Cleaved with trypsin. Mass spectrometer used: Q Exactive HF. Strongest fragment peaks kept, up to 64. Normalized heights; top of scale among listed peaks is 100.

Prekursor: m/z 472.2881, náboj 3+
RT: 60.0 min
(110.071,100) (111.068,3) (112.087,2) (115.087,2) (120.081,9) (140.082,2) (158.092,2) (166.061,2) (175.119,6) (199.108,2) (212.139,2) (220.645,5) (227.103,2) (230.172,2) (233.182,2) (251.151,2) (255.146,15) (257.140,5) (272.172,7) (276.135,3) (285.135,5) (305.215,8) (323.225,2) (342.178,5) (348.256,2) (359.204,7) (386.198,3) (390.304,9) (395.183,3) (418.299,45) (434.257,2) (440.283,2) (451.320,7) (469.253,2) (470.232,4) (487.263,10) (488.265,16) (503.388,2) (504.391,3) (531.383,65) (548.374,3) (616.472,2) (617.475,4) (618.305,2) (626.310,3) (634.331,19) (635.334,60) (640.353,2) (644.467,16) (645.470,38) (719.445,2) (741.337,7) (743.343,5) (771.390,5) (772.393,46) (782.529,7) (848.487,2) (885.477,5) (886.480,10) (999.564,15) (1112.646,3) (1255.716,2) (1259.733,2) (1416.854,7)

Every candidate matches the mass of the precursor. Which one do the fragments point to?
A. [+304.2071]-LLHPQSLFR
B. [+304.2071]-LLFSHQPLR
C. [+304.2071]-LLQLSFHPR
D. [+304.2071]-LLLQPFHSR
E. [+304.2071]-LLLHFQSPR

E, namely [+304.2071]-LLLHFQSPR. Matched b and y ions by option: 3 for A, 3 for B, 4 for C, 6 for D and 10 for E.

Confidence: confident
Ions assigned:
ion	m/z
Imm-H	110.071
Imm-R-NH3	112.087
Imm-F	120.081
y1-NH3	158.092
y1	175.119
internal LH	251.151
y2-NH3	255.146
internal HF-CO	257.140
y2	272.172
internal FQ	276.135
internal HF	285.135
intact tag	305.215
y3-NH3	342.178
y3	359.204
y6^2	386.198
a1	390.304
b1	418.299
y4-H2O	469.253
y4-NH3	470.232
y4	487.263
a2	503.388
b2	531.383
a3	616.472
y5	634.331
b3	644.467
y6	771.390